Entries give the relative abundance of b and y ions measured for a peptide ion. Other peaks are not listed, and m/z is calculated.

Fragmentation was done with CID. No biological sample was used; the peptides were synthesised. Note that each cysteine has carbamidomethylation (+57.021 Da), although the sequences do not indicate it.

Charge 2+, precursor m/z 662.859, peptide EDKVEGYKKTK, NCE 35
248.160|9 <y2>
373.172|7 <b3>
376.255|9 <y3>
427.243|1 <y7++>
472.240|10 <b4>
476.777|11 <y8++>
504.350|11 <y4>
539.282|6 <b9++>
540.824|100 <y9++>
589.806|57 <b10++>
598.338|70 <y10++>
601.283|22 <b5>
724.435|37 <y6>
821.368|5 <b7>
853.478|42 <y7>
949.463|8 <b8>
952.546|28 <y8>
1077.557|12 <b9>
1178.605|13 <b10>

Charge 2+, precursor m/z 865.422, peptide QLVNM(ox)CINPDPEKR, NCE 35
303.214|21 <y2>
529.309|100 <y4>
644.336|3 <y5>
695.316|10 <y11++>
741.389|28 <y6>
744.850|24 <y12++>
801.392|21 <y13++>
855.432|17 <y7>
968.516|3 <y8>
989.454|7 <b8>
1128.547|7 <y9>
1201.534|31 <b10>
1389.625|3 <y11>
1427.629|7 <b12>

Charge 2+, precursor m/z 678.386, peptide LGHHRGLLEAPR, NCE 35
272.172|9 <y2>
308.172|7 <b3>
343.209|61 <y3>
386.222|1 <b7++>
442.764|3 <b8++>
445.231|8 <b4>
456.275|4 <y8++>
472.251|4 <y4>
507.286|15 <b9++>
524.804|10 <y9++>
542.804|10 <b10++>
585.336|14 <y5>
591.331|8 <b11++>
593.334|10 <y10++>
601.332|15 <b5>
621.844|6 <y11++>
658.353|5 <b6>
698.420|4 <y6>
755.441|39 <y7>
771.437|7 <b7>
884.521|11 <b8>
911.542|2 <y8>
1013.564|100 <b9>
1048.601|3 <y9>
1084.601|28 <b10>
1181.654|9 <b11>

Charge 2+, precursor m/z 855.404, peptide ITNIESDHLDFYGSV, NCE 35
262.140|4 <y3>
329.182|4 <b3>
425.203|21 <y4>
442.266|5 <b4>
455.717|4 <b8++>
570.254|3 <y10++>
571.309|7 <b5>
572.271|23 <y5>
643.307|7 <b11++>
658.341|4 <b6>
687.298|7 <y6>
724.838|33 <b12++>
748.339|18 <y13++>
753.349|38 <b13++>
773.368|8 <b7>
796.865|100 <b14++>
798.862|4 <y14++>
800.383|5 <y7>
910.427|4 <b8>
937.441|5 <y8>
1023.511|11 <b9>
1052.468|5 <y9>
1138.537|53 <b10>
1139.500|49 <y10>
1268.543|27 <y11>
1285.606|88 <b11>
1381.627|4 <y12>
1448.669|73 <b12>
1495.670|5 <y13>
1505.691|16 <b13>

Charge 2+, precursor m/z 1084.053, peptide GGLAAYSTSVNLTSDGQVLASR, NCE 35
333.188|7 <y3>
370.208|2 <b5>
446.272|14 <y4>
533.272|10 <b6>
545.341|10 <y5>
573.809|1 <y11++>
620.304|7 <b7>
673.399|3 <y6>
721.352|4 <b8>
730.421|30 <y7>
774.405|3 <y15++>
808.384|8 <b9>
845.448|20 <y8>
899.453|12 <y17++>
907.452|17 <b10>
932.480|39 <y9>
934.971|4 <y18++>
970.490|7 <y19++>
1021.495|6 <b11>
1033.527|65 <y10>
1134.579|21 <b12>
1146.611|23 <y11>
1235.627|9 <b13>
1260.654|100 <y12>
1322.659|6 <b14>
1359.723|34 <y13>
1437.686|14 <b15>
1446.755|38 <y14>
1547.802|19 <y15>
1622.766|7 <b17>
1634.834|36 <y16>
1721.834|14 <b18>
1797.898|10 <y17>
1834.918|16 <b19>
1868.935|3 <y18>
1905.955|8 <b20>
1992.987|5 <b21>

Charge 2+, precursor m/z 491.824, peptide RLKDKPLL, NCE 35
245.186|2 <y2>
321.208|3 <b5++>
342.239|12 <y3>
369.735|8 <b6++>
398.287|3 <b3>
426.277|100 <b7++>
470.334|17 <y4>
513.314|30 <b4>
585.361|1 <y5>
641.409|31 <b5>
826.540|1 <y7>

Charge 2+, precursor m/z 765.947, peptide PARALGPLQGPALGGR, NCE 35
232.140|1 <y2>
289.162|4 <y3>
325.198|16 <b3>
378.212|2 <y8++>
388.742|2 <b8++>
396.235|13 <b4>
402.246|7 <y4>
452.772|3 <b9++>
473.283|4 <y5>
481.283|17 <b10++>
483.280|2 <y10++>
509.319|23 <b5>
529.809|3 <b11++>
565.327|9 <b12++>
566.341|17 <b6>
568.333|3 <y12++>
570.336|17 <y6>
603.851|2 <y13++>
621.870|6 <b13++>
627.357|40 <y7>
650.380|2 <b14++>
663.394|4 <b7>
678.891|4 <b15++>
681.902|29 <y14++>
717.420|14 <y15++>
755.416|10 <y8>
776.478|13 <b8>
868.500|5 <y9>
904.536|46 <b9>
961.558|27 <b10>
965.553|56 <y10>
1022.574|100 <y11>
1058.611|3 <b11>
1129.648|15 <b12>
1135.658|41 <y12>
1206.695|64 <y13>
1242.732|13 <b13>
1299.753|5 <b14>
1356.775|25 <b15>